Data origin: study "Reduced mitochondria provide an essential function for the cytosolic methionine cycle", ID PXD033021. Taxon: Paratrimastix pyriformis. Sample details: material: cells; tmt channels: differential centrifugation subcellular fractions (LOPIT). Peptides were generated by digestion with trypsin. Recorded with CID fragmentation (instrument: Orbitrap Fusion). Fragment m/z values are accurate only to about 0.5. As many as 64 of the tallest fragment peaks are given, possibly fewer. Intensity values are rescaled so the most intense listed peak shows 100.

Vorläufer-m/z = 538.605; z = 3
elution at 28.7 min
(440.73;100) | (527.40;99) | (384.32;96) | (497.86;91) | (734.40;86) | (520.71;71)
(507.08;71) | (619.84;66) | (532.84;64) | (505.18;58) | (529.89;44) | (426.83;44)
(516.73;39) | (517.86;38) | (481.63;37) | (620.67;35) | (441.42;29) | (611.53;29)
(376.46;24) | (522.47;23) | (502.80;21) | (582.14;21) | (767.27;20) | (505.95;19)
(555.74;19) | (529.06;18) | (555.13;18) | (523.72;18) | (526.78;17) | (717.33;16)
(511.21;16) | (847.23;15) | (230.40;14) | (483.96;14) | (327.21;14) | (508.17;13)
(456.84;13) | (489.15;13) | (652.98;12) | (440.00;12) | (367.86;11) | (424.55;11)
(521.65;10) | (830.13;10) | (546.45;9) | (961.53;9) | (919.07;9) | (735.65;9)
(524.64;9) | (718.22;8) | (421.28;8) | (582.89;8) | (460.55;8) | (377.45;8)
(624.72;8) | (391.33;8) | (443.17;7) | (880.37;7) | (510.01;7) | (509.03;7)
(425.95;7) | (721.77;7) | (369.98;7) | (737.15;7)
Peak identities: y1 (376.46); y2 (505.18); y4 (734.40); y4 2+ (367.86); y6 (961.53); y6 2+ (481.63); y7 2+ (516.73); b4 (511.21); b5 (582.14); b6 2+ (327.21); b7 (767.27); b7 2+ (384.32); b8 (880.37); b8 2+ (440.73); b9 2+ (497.86); b10 2+ (555.74); b11 2+ (619.84); y4-NH3 (717.33); b10-H2O 2+ (546.45); precursor-H2O 3+ (532.84); y1 isotope (377.45); y4-NH3 isotope (718.22)
Assignment: RGHC[Carbamidomethyl]AANINDEK[TMT6plex]
Est. probability: 0.99
Mods: carbamidomethylation on C4 and a TMT 6/10/11-plex tag on K12
Chemical formula: C62[13C]4H109N22[15N]O22S
Bond coverage: 8 of 11
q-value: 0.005
Source protein: Serine/threonine-protein phosphatase PP1 isozyme 9 (PAPYR_125, A0ABQ8UUX6)
Observed mass: 1612.793 Da